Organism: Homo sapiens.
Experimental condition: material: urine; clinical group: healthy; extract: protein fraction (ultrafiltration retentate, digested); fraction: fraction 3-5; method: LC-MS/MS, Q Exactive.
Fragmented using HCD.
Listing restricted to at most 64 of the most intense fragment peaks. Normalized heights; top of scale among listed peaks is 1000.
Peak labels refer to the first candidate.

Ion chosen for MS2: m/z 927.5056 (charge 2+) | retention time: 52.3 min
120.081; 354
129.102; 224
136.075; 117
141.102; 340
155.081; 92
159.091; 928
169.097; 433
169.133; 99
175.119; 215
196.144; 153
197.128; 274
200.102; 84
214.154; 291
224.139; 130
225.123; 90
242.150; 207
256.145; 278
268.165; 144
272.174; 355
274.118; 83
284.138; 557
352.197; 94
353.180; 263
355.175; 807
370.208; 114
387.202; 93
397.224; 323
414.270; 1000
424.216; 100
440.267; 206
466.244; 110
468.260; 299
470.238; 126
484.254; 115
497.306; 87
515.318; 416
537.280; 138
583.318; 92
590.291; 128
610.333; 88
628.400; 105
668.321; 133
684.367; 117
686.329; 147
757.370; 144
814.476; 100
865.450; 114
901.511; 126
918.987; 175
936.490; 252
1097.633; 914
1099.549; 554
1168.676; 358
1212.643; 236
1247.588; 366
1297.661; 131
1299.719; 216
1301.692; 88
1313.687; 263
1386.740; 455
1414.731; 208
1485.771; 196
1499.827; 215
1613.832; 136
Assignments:
| m/z | ion |
|---|---|
| 414.27 | y4 |
| 515.32 | y5 |
| 628.40 | y6 |
| 814.48 | y7 |
| 901.51 | y8 |
| 1097.63 | y10 |
| 1168.68 | y11 |
| 1299.72 | y12 |
| 1386.74 | y13 |
| 1499.83 | y14 |
| 169.10 | b2 |
| 355.18 | b3 |
| 468.26 | b4 |
| 686.33 | b6 |
| 757.37 | b7 |
| 129.10 | y1-H2O |
| 497.31 | y5-H2O |
| 537.28 | b5-H2O |
| 668.32 | b6-H2O |
| 141.10 | a2 |
| 440.27 | a4 |
| 918.99 | precursor-NH3 2+ |
| 155.08 | internal PG |
| 169.13 | internal PV-CO |
| 197.13 | internal PV |
| 256.15 | internal PW-CO |
| 268.17 | internal APV |
| 274.12 | internal SW |
| 284.14 | internal PW |
| 387.20 | internal WLS |
| 397.22 | internal PWL |
| 470.24 | internal PVSW |
| 484.25 | internal PWLS |
| 684.37 | internal PVSWIT |
| 159.09 | Imm-W |
Rank 1: APWLSMAPVSWITPGLK
ID confidence: firm, 99%
Modified residues: none; Precursor error: +3.1 ppm; Intensity explained: 65%; From protein: Alpha-1B-glycoprotein (A1BG, P04217); Residues: 118-134; Protein's organism: Homo sapiens